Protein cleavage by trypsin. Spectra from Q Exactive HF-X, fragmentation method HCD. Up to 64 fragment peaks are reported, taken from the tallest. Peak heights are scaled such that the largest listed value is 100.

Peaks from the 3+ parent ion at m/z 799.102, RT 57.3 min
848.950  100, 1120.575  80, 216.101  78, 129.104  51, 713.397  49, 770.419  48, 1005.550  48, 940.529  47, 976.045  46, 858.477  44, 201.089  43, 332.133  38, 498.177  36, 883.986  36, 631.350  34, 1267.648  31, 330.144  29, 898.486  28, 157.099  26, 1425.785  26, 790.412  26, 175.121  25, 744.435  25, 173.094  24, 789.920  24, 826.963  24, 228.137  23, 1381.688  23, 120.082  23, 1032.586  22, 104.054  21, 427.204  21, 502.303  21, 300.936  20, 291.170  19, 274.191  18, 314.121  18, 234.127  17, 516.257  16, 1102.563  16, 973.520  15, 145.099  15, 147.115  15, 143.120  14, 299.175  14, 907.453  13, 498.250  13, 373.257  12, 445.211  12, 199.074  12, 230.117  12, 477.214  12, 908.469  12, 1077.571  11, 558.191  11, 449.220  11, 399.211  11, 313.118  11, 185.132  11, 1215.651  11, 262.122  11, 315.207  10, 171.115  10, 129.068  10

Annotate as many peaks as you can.
imm(M) at 104.05, y1-H2O at 129.10, y1 at 147.12, a2 at 173.09, b2 at 201.09, y3 at 291.17, internal ALN at 299.18, b3-H2O at 314.12, b3 at 332.13, b4-H2O at 427.20, b5 at 516.26, y14²⁺ at 713.40, y15²⁺ at 770.42, y16²⁺ at 826.96, y17²⁺ at 883.99, y18²⁺ at 940.53, y10 at 973.52, y19²⁺ at 976.05, y20²⁺ at 1032.59, y11 at 1102.56, y12 at 1215.65, y14 at 1425.79

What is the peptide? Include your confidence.
EAMLALNINPIIEPVRGGTDGSK (prob. 99%)
Probably co-isolated: TNNFDFNLEEVVR/2 at m/z 798.89, with y1 at 175.12, b2 at 216.10, y2 at 274.19, b3 at 330.14, b4 at 477.21, y4 at 502.30, y5 at 631.35, y6 at 744.44, y7 at 858.48, y8 at 1005.55, y9 at 1120.58, y10 at 1267.65, y11 at 1381.69